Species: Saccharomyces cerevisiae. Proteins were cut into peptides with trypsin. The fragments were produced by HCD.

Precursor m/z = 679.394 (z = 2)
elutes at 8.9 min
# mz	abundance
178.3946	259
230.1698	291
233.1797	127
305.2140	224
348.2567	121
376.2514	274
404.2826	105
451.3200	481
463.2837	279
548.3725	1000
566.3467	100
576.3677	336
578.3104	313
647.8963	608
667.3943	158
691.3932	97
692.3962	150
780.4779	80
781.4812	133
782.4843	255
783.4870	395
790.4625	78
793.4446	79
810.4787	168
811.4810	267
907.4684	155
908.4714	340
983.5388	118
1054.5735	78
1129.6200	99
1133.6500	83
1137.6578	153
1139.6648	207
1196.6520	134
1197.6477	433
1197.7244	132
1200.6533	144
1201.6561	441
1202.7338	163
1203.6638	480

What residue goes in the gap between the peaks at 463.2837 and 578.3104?
The gap comes to 115.0267. The residue that fits is aspartate (D), residue mass 115.0269.

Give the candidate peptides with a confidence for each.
{"[+304.2071]-ASDITDK[+304.2071]": "99%"}

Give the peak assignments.
451.3200 (y(1)); 578.3104 (b(3)); 463.2837 (b(2)); 376.2514 (b(1)); 305.2140 (whole tag); 667.3943 (y(3)); 907.4684 (b(6)); 348.2567 (a(1)); 566.3467 (y(2)); 691.3932 (b(4)); 780.4779 (y(4))

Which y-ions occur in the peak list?
y1, y2, y3 and y4.